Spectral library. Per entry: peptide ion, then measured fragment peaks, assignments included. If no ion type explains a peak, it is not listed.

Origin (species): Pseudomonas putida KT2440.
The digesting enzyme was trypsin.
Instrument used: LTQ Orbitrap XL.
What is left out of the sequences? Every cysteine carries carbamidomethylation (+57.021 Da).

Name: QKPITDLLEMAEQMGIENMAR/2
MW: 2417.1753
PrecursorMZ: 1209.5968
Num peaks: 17
175.118 8 y1
239.150 41 b2-H2O
240.133 21 b2-NH3
427.218 3 int. PITD
620.281 11 y5
790.381 19 y7
921.429 12 y8
1049.493 7 y9
1178.522 18 y10
1200.586 48 precursor-H2O++
1201.080 100 precursor-NH3++
1249.551 23 y11
1380.606 30 y12
1509.642 38 y13
1622.742 17 y14
1951.877 6 y17
2162.038 38 y19
Match confidence: 0.99

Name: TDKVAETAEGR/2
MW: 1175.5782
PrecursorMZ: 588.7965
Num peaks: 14
84.081 22 immonium K-NH3
175.119 2 y1
232.140 10 y2
244.129 4 int. DK
327.167 8 b3-H2O
345.177 13 b3
426.233 8 b4-H2O
444.246 31 b4
480.759 31 y9++
533.270 14 y5
579.787 4 precursor-H2O++
662.310 19 y6
733.346 100 y7
832.415 47 y8
Match confidence: 0.99